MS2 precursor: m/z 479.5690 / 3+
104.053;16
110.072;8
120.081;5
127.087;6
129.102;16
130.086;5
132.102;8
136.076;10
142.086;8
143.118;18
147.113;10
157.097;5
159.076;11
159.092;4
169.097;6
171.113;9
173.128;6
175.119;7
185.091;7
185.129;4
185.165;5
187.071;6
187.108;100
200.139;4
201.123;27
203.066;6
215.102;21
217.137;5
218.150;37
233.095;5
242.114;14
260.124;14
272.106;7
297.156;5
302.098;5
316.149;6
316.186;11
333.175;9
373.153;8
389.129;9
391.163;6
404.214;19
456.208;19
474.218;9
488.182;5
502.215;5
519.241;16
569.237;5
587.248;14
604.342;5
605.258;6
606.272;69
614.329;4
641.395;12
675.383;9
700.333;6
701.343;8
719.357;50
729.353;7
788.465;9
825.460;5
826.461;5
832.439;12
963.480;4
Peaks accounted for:
| m/z | ion |
|---|---|
| 104.053 | M immonium |
| 129.102 | y1-H2O |
| 130.086 | y1-NH3 |
| 147.113 | y1 |
| 159.076 | internal-TG |
| 187.071 | internal-DA |
| 187.108 | a2 |
| 200.139 | y2-H2O |
| 201.123 | y2-NH3 |
| 203.066 | internal-SD |
| 215.102 | b2 |
| 218.150 | y2 |
| 233.095 | internal-TM |
| 260.124 | y5(2+) |
| 302.098 | internal-DAD |
| 316.149 | b3 |
| 333.175 | y3 |
| 389.129 | internal-SDAD |
| 391.163 | internal-TGTM |
| 404.214 | y4 |
| 456.208 | b5-H2O |
| 474.218 | b5 |
| 502.215 | y5-NH3 |
| 519.241 | y5 |
| 587.248 | b6-H2O |
| 605.258 | b6 |
| 606.272 | y6 |
| 700.333 | b7-H2O |
| 701.343 | y7-H2O |
| 719.357 | y7 |
| 832.439 | y8 |
| 963.480 | y9 |
Leading candidate: DVTGTMILSDADAK, probability 99%
Modified residues: none; Formula: C59H101N15O24S; Calculated monoisotopic mass: 1435.6865 Da; Error: -0.9 ppm; Share of listed intensity explained: 70%; Cleavages seen: 11 of 13; Measured neutral mass: 1435.685 Da

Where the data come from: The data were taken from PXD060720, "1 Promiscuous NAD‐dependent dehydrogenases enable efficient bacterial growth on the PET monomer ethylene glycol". The origin of the sample is Paracoccus denitrificans SD1. Conditions of this sample: material: cells. Proteins were subjected to digestion with trypsin. The peptide ions were fragmented by HCD; the mass spectrometer was Orbitrap Exploris 480.